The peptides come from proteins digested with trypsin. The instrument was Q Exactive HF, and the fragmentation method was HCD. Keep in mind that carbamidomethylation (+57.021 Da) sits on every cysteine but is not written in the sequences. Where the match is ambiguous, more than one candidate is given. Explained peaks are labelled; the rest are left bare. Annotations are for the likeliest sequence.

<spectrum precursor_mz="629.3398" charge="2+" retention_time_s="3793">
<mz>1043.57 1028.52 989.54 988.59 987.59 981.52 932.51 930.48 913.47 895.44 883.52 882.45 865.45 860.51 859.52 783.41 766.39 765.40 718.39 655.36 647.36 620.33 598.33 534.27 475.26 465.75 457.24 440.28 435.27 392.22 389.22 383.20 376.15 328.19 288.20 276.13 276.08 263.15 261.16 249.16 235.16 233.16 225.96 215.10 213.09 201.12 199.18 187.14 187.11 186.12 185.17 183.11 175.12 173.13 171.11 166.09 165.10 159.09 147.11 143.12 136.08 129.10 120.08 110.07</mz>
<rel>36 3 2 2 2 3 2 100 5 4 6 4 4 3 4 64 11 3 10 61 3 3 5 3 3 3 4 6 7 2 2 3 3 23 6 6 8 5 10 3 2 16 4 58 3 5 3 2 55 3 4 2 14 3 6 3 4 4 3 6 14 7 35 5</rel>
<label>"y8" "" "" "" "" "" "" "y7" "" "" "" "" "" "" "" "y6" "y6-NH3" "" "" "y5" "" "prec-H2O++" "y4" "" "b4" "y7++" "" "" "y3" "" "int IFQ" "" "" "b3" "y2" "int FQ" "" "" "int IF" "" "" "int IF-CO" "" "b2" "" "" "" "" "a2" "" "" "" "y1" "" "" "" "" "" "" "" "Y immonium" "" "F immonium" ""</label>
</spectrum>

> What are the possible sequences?
DVIFQGYFIR (high, 90%)

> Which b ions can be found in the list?
b2, b3 and b4.

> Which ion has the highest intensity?
The peak at m/z 930.48 is the ion y7, which here means the last 7 residues (FQGYFIR), charge 1+.